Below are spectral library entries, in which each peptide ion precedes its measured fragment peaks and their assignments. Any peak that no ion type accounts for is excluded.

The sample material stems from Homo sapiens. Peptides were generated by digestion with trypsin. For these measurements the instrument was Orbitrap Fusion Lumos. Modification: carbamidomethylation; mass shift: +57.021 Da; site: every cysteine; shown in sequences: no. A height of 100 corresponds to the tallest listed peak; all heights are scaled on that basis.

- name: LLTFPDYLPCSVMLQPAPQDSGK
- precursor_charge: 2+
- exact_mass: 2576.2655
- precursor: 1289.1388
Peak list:
199.179 8 a2+
213.086 10 PD internal
227.174 13 b2+
291.165 4 y3+
310.212 20 b3-H2O+
328.222 13 b3+
341.145 6 PQD internal
376.149 25 PDY internal
406.193 5 y4+
444.189 5 PCSV internal
457.280 6 b4-H2O+
489.233 14 PDYL internal
631.304 58 y6+
688.314 7 PCSVML internal
702.341 5 y7+
799.394 100 y8+
832.422 15 b7-H2O+
850.428 4 b7+
909.441 6 y9-H2O+
910.428 24 y9-NH3+
927.458 7 y9+
945.508 11 b8-H2O+
1040.538 11 y10+
1171.577 17 y11+
1597.741 4 y15-NH3+
1614.760 72 y15+
1727.852 7 y16+
1728.843 8 y16+ M+1
Reliability: 0.99

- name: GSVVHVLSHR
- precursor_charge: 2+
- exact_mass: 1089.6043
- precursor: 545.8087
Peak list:
110.071 35 H immonium
175.119 31 y1+
209.139 12 VH-CO internal
226.118 68 b3-H2O+
237.134 18 VH internal
244.130 22 b3+
374.714 64 y6++
399.210 24 y3+
424.249 25 y7++
452.262 13 a5+
480.257 20 b5+
512.295 62 y4+
536.805 10 parent-H2O++
579.327 18 b6+
611.363 66 y5+
748.421 100 y6+
847.487 33 y7+
Reliability: 0.99

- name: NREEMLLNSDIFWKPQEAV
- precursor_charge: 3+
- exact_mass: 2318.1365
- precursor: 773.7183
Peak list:
159.092 34 W immonium
189.123 14 y2+
426.199 20 PQEA internal
543.277 63 y5+
660.276 30 b5+
671.372 30 y6+
857.458 22 y7+
858.451 24 a7+
886.444 38 b7+
1004.522 27 y8+
1202.549 100 b10+
Reliability: 0.99